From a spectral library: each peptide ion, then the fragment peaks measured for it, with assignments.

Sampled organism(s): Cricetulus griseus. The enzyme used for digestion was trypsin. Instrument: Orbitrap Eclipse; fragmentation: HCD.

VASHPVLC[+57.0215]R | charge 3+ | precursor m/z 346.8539
{110.071, 5225} Imm-H
{120.081, 775}
{129.102, 3843}
{130.086, 895}
{136.075, 3879}
{143.118, 898} a2
{147.112, 1621}
{173.128, 684}
{175.119, 1298} y1
{197.104, 673} internal SH-CO
{204.134, 1635}
{225.097, 1735} internal SH
{249.098, 773}
{251.149, 623}
{260.115, 1069}
{278.125, 1196} internal ASH-H2O
{289.163, 828}
{296.133, 1482} internal ASH
{303.214, 490}
{319.159, 1538}
{322.682, 1201} y5 2+
{329.193, 579}
{332.677, 552}
{337.161, 1077}
{350.183, 560}
{382.207, 556}
{391.211, 1808} y6 2+
{435.226, 482}
{448.234, 622} y3
{450.243, 456}
{469.762, 1786}
{470.241, 1851} y8 2+
{476.249, 479}
{500.279, 764}
{519.275, 538}
{528.278, 1278}
{541.272, 880}
{547.300, 659} y4
{590.312, 580}
{644.352, 10000} y5
P(correct): 99%

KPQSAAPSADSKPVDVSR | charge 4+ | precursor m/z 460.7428
{157.133, 9267}
{159.113, 1932}
{167.081, 1707}
{175.119, 1968} y1
{185.092, 1371}
{185.129, 2119}
{195.077, 2640}
{196.061, 1355}
{216.134, 1825}
{259.074, 3621}
{274.186, 9058}
{353.154, 1880}
{361.218, 1313} y3
{371.154, 1539} internal PSAD
{399.131, 1422}
{417.142, 2239}
{419.885, 3413} y12 3+
{451.243, 1435}
{454.886, 2252}
{476.249, 1474} y4
{486.265, 8598}
{491.226, 3497}
{501.764, 1530} y9 2+
{512.284, 4091} b5
{537.283, 2029} y10 2+
{548.246, 1655}
{580.796, 5025} y11 2+
{583.318, 9310} b6
{585.793, 2985}
{589.765, 1702}
{590.260, 2750}
{596.778, 1866}
{598.771, 9418}
{629.321, 2606} y12 2+
{644.335, 5550}
{646.309, 1928}
{655.313, 3197}
{658.289, 2620}
{672.366, 10000} y6
{844.389, 2811}
P(correct): 99%

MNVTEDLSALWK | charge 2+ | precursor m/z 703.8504
{147.113, 1687} y1
{155.081, 1428}
{159.091, 2185} Imm-W
{175.118, 2494}
{182.092, 2112}
{186.123, 1301}
{200.103, 1421}
{215.140, 1274}
{246.090, 10000} b2
{253.128, 1261}
{271.140, 1498}
{272.171, 4614}
{287.177, 1438}
{318.128, 1318}
{333.191, 2366} y2
{345.158, 1508} b3
{501.275, 1359}
{581.300, 1439}
{587.303, 1876}
{613.319, 6431}
{613.652, 7158}
{613.986, 3911}
{697.364, 2517}
{697.694, 1854}
{698.030, 1545}
{710.322, 1753}
{717.427, 1548} y6
{765.881, 2817}
{822.425, 2108}
{832.455, 2264} y7
{843.434, 2484}
{870.950, 5205}
{871.446, 6709}
{919.474, 6445}
{954.989, 2195}
{961.499, 3225} y8
{962.483, 2109}
{1062.538, 7729} y9
{1088.545, 1290}
{1161.614, 2771} y10
P(correct): 99%